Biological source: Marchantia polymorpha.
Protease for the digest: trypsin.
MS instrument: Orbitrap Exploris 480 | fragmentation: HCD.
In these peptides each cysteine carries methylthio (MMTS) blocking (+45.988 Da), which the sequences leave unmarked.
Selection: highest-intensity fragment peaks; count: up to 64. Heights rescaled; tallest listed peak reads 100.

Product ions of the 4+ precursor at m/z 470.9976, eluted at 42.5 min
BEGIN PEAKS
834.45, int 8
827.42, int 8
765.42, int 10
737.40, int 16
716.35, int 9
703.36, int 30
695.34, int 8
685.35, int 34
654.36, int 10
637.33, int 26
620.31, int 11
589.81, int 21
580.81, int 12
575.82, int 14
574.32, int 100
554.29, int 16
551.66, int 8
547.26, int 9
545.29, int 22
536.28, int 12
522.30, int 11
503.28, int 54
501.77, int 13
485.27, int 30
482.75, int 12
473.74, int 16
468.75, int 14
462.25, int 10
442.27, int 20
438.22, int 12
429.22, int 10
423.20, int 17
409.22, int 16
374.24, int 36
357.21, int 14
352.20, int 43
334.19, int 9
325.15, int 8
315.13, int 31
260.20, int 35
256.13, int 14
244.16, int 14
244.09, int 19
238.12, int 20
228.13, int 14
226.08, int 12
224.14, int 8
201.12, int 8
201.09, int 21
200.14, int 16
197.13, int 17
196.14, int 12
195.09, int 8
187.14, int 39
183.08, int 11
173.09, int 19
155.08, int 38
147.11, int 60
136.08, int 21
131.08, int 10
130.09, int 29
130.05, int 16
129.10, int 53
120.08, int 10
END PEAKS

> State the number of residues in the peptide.
The peptide is 18 residues long.

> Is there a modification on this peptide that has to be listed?
No modifications to list.

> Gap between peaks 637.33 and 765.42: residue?
The two peaks differ by 128.09; this matches lysine (K), residue mass 128.09.

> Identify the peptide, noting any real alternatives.
1. TLHGLDKPGTSAEAENLK | 0.99

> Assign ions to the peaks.
147.11 -> y_1+ +K | 260.20 -> y_2+ +L | 374.24 -> y_3+ +N | 503.28 -> y_4+ +E | 574.32 -> y_5+ +A | 703.36 -> y_6+ +E | 352.20 -> b_3+ +TLH | 409.22 -> b_4+ +G | 522.30 -> b_5+ +L | 637.33 -> b_6+ +D | 765.42 -> b_7+ +K | 554.29 -> b_11++ | 589.81 -> b_12++ +A | 129.10 -> y_1-H2O+ | 130.09 -> y_1-NH3+ | 357.21 -> y_3-NH3+ | 485.27 -> y_4-H2O+ | 685.35 -> y_6-H2O+ | 197.13 -> b_2-H2O+ | 334.19 -> b_3-H2O+ | 501.77 -> b_10-H2O++ | 545.29 -> b_11-H2O++ | 580.81 -> b_12-H2O++ | 187.14 -> a_2+ | 155.08 -> int. PG | 173.09 -> int. AE-CO | 183.08 -> int. AE-H2O | 195.09 -> int. HG | 200.14 -> int. NL-CO | 201.09 -> int. AE | 226.08 -> int. EN-H2O | 228.13 -> int. NL | 238.12 -> int. PGT-H2O | 244.09 -> int. EN | 256.13 -> int. PGT | 315.13 -> int. AEN | 423.20 -> int. HGLD

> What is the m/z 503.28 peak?
The ion at m/z 503.28 is y_4+, corresponding to the last 4 residues (ENLK), charge 1+.